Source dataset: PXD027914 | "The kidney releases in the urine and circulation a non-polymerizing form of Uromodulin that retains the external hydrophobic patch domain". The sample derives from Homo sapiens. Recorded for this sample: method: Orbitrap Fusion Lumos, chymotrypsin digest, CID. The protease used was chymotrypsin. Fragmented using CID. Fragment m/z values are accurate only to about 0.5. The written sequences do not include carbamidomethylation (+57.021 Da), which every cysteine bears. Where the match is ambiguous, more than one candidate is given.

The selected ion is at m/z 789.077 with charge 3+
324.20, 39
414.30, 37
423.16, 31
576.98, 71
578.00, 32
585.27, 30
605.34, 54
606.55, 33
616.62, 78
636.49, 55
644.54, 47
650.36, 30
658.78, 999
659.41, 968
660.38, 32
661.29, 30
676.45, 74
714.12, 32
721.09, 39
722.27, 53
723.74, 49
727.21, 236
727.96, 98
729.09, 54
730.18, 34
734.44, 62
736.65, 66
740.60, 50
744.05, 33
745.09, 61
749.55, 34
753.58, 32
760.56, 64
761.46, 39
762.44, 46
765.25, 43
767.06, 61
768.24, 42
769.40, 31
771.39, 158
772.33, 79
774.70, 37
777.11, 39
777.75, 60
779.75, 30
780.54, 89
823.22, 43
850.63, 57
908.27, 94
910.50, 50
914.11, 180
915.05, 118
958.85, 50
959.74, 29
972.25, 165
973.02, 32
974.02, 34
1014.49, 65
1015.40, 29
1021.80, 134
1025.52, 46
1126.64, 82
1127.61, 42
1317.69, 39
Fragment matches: b3 at 324.20, b4 at 423.16, y20³⁺ at 727.21, b8-H2O at 762.44, b8 at 780.54, y17²⁺ at 908.27, y8 at 910.50, y18²⁺ at 972.25, b10 at 1014.49, b10 isotope at 1015.40, y19²⁺ at 1021.80, y9 at 1025.52, y10 at 1126.64, y10 isotope at 1127.61
Top hit: SVHVKDGGSFPKTDSTTVTVRF
Confidence: 0.99
PTMs: none | Elemental formula: C104H165N29O34 | Backbone bonds with an ion: 9 of 21 | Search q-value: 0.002 | Source protein: Protocadherin Fat 4 (FAT4, Q6V0I7) | Order not shown by the fragments: S1-V2, D6-G8, S9-F10, P11-K12, S15-F22